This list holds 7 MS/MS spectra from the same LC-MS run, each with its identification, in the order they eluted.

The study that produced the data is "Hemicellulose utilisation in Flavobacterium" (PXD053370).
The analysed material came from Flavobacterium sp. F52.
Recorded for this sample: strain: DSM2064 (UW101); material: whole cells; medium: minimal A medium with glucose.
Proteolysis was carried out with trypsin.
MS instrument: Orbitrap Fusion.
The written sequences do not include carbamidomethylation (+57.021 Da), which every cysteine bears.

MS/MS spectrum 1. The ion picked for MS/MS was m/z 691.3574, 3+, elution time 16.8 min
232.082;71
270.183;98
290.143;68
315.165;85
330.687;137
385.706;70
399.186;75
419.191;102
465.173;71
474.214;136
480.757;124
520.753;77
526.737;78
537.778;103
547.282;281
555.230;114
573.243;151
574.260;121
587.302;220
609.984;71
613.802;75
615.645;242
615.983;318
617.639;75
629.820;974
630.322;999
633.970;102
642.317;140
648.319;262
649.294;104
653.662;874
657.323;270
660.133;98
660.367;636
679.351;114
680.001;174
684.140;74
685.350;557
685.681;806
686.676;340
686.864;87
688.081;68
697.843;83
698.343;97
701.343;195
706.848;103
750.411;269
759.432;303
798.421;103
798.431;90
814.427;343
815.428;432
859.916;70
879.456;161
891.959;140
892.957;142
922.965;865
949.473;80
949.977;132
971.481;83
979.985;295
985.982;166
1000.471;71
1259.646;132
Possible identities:
1. INSEEKIPSNNSVIKEDR (99%)
Error: -2.0 ppm
Bonds covered: 15 of 17
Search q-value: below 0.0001
Identified fragments: 290.14 y(2), 419.19 y(3), 547.28 y(4), 660.37 y(5), 330.69 y(5)^2, 759.43 y(6), 480.76 y(8)^2, 537.78 y(9)^2, 629.82 y(11)^2, 750.41 y(13)^2, 879.46 y(15)^2, 922.97 y(16)^2, 615.65 y(16)^3, 979.99 y(17)^2, 653.66 y(17)^3, 315.17 b(3), 573.24 b(5), 701.34 b(6), 814.43 b(7), 613.80 b(11)^2, 657.32 b(12)^2, 706.85 b(13)^2, 891.96 b(16)^2, 949.47 b(17)^2, 971.48 y(17)-NH3^2, 648.32 b(12)-H2O^2, 697.84 b(13)-H2O^2, 698.34 b(13)-NH3^2, 685.35 precursor-H2O^3, 685.68 precursor-NH3^3, 474.21 SEEK internal, 615.98 y(16)^3+i, 630.32 y(11)^2+i, 949.98 b(17)^2+i

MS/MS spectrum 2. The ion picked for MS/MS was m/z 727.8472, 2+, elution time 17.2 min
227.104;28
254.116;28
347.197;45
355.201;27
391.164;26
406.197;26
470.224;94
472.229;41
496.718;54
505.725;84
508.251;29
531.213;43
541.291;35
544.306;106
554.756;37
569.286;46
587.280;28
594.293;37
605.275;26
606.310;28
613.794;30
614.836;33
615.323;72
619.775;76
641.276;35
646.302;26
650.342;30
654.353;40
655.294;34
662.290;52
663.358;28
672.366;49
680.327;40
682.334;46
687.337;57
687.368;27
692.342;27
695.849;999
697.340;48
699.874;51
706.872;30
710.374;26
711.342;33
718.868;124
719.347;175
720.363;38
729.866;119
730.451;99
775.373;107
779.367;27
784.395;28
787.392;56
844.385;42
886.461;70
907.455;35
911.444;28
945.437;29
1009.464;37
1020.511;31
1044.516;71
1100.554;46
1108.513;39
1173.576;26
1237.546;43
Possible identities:
1. FRDENLSM[+15.9949]VEAK (90%)
Error: -5.0 ppm
Bonds covered: 5 of 11
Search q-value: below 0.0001
Identified fragments: 347.20 y(3), 680.33 y(6), 907.46 y(8), 662.29 b(5), 775.37 b(6), 1108.51 b(9), 554.76 b(9)^2, 1237.55 b(10), 531.21 b(4)-NH3, 844.39 b(7)-H2O, 945.44 b(8)-CH4SO, 496.72 b(8)-NH3^2, 1044.52 b(9)-CH4SO, 695.85 precursor-CH4SO^2, 719.35 precursor-NH3^2

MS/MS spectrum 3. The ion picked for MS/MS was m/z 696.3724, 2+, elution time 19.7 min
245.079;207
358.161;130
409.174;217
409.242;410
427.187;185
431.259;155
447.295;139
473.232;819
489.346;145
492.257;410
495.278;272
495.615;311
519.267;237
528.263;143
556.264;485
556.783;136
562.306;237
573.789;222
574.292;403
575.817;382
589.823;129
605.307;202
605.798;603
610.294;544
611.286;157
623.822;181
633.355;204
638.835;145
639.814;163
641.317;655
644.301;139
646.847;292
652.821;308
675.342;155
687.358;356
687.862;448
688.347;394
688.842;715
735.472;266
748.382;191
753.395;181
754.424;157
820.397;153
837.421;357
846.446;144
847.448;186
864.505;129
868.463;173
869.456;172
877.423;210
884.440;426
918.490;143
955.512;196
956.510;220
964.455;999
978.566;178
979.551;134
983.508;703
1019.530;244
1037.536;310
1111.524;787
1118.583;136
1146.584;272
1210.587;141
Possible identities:
1. RPQVGASGMVYVK (90%)
Error: -6.4 ppm
Bonds covered: 4 of 12
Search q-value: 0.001
Protein: Aspartate--tRNA ligase (aspS, A0AAC9D0I2)
Residues: 341-353
Identified fragments: 409.24 y(3), 753.40 b(8), 884.44 b(9), 983.51 b(10), 492.26 b(10)^2, 573.79 b(11)^2, 837.42 y(8)-NH3, 955.51 a(10), 687.86 precursor-NH3^2, 956.51 a(10)+i

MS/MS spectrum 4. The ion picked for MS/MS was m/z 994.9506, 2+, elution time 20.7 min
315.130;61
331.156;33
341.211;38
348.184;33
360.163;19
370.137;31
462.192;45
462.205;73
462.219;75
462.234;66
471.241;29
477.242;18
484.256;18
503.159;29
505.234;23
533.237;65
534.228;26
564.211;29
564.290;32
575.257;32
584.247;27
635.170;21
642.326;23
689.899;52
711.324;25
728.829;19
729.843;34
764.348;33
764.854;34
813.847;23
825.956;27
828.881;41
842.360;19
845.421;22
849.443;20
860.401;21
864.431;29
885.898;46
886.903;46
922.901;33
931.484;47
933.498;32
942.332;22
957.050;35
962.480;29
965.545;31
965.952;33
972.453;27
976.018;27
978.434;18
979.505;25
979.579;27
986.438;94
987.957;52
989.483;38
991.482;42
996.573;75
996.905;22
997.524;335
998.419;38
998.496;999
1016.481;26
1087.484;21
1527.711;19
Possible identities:
1. AFGGEAPEKQDSYFNNSK (90%)
Error: -2.3 ppm
Bonds covered: 6 of 17
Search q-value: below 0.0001
Identified fragments: 348.18 y(3), 462.23 y(4), 728.83 y(12)^2, 1527.71 y(13), 828.88 y(14)^2, 885.90 y(16)^2, 462.21 b(5), 533.24 b(6), 764.35 b(14)^2, 331.16 y(3)-NH3, 842.36 y(7)-NH3, 986.44 precursor-NH3^2, 764.85 b(14)^2+i

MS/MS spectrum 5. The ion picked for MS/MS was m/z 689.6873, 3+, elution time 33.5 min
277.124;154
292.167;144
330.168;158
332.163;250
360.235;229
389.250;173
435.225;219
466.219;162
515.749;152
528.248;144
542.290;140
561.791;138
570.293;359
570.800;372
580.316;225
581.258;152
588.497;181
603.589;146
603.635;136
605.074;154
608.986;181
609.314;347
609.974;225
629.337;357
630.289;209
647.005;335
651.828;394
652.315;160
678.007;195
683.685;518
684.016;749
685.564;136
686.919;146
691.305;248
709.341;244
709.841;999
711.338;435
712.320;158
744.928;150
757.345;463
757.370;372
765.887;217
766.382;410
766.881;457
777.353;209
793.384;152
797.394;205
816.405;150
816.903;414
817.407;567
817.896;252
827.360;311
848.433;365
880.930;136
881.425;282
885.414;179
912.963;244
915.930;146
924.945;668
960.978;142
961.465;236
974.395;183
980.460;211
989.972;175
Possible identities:
1. EIEHFFQVYKDLENKK (90%)
Error: -3.5 ppm
Bonds covered: 6 of 15
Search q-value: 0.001
Protein: Inorganic pyrophosphatase (ppa, A0A444W3E8)
Residues: 124-139
Identified fragments: 389.25 y(3), 848.43 y(13)^2, 912.96 y(14)^2, 466.22 b(7)^2, 515.75 b(8)^2, 960.98 b(15)^2, 652.32 b(10)-H2O^2, 709.84 b(11)-H2O^2, 766.38 b(12)-H2O^2, 766.88 b(12)-NH3^2, 683.69 precursor-H2O^3, 684.02 precursor-NH3^3
Probably co-isolated: IEGAGMAFESETIDYGTIAHNADGKR, charge 4, m/z 689.07; its peaks: 360.24 y(3), 630.29 b(7), 777.35 b(8), 797.39 y(7)

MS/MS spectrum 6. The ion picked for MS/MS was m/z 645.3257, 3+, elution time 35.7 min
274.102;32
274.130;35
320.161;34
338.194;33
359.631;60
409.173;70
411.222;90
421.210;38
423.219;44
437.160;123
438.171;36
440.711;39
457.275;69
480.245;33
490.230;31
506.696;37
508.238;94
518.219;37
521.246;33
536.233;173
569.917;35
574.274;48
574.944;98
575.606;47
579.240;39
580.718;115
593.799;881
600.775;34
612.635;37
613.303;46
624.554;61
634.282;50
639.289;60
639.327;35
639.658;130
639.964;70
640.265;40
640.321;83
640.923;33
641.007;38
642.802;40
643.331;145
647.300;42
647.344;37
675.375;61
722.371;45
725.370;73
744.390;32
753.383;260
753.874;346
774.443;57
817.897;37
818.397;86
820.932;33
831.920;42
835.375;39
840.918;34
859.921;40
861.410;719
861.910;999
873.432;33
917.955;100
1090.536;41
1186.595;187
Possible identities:
1. VISEGYVPPIHDFTMTK (90%)
Error: -5.3 ppm
Bonds covered: 7 of 16
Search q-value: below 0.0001
Protein: DoxX (BB050_04323, A0AAC9GLN4)
Residues: 238-254
Identified fragments: 480.25 y(4), 1186.60 y(10), 593.80 y(10)^2, 643.33 y(11)^2, 753.38 y(13)^2, 817.90 y(14)^2, 861.41 y(15)^2, 917.96 y(16)^2, 411.22 b(4)-H2O, 639.33 precursor-H2O^3, 639.66 precursor-NH3^3, 274.10 SEG internal, 320.16 GYV internal, 861.91 y(15)^2+i

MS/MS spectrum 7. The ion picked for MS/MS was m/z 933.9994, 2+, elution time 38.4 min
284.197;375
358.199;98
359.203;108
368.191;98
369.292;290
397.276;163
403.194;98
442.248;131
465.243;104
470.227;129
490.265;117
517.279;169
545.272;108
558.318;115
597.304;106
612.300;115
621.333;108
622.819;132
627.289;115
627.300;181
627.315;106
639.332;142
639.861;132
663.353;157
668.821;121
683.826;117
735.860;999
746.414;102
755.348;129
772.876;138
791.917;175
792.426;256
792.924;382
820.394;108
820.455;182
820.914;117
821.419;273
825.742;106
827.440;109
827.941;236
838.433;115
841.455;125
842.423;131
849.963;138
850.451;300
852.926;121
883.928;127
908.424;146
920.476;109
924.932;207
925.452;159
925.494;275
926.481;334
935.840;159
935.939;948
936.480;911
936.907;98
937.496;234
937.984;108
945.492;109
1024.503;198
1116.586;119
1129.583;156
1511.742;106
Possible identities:
1. LLGLPEDKYSLTFQSR (90%)
Error: -2.4 ppm
Bonds covered: 7 of 15
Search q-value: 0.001
Protein: Ferrochelatase (hemH, A0AAC9GJ17)
Residues: 237-252
Identified fragments: 838.43 y(7), 1129.58 y(9), 622.82 y(10)^2, 735.86 y(12)^2, 820.91 y(14)^2, 284.20 b(3), 397.28 b(4), 1116.59 b(10), 821.42 y(7)-NH3, 925.49 precursor-NH3^2, 490.27 LTFQ internal